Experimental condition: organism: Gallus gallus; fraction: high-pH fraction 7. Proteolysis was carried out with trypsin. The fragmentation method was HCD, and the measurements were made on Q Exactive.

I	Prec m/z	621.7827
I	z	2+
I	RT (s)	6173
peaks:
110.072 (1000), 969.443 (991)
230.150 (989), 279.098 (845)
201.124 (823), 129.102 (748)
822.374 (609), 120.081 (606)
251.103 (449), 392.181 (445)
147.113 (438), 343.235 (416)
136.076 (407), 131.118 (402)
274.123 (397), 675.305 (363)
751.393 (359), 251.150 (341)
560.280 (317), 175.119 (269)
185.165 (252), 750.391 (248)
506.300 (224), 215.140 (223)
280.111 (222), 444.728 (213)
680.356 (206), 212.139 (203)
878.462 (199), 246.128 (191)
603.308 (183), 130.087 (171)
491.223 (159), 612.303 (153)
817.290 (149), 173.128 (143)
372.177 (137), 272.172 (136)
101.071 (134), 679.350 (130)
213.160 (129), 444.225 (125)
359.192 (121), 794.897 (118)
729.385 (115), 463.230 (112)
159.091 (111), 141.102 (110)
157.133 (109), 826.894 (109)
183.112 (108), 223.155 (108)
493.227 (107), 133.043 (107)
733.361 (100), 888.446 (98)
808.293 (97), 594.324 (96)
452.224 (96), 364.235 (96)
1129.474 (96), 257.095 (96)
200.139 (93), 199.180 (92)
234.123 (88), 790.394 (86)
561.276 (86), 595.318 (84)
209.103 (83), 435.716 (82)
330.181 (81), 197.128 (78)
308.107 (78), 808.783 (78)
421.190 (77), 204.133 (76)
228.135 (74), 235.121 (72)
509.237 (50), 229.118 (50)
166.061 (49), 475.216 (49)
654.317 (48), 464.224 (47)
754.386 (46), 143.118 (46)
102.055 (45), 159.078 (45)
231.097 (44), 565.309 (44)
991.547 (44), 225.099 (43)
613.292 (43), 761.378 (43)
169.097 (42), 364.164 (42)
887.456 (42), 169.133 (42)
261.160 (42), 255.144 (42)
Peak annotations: 175.12 = y1, 272.17 = y2, 560.28 = y5, 675.31 = y6, 822.37 = y7, 969.44 = y8, 1129.47 = y9, 274.12 = b2, 421.19 = b3, 255.14 = y2-NH3, 246.13 = a2, 120.08 = imm. F, 133.04 = imm. C(cam)
Interpretation: LC[Carbamidomethyl]FFDSSNPR (confidence 99%)
PTMs: carbamidomethylation on C2
Theoretical neutral mass: 1241.5499 Da
Precursor mass error: +0.8 ppm
Matched intensity: 21%
Backbone bonds with an ion: 7 of 9
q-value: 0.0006
Order not fixed by the main ion series: S6-N8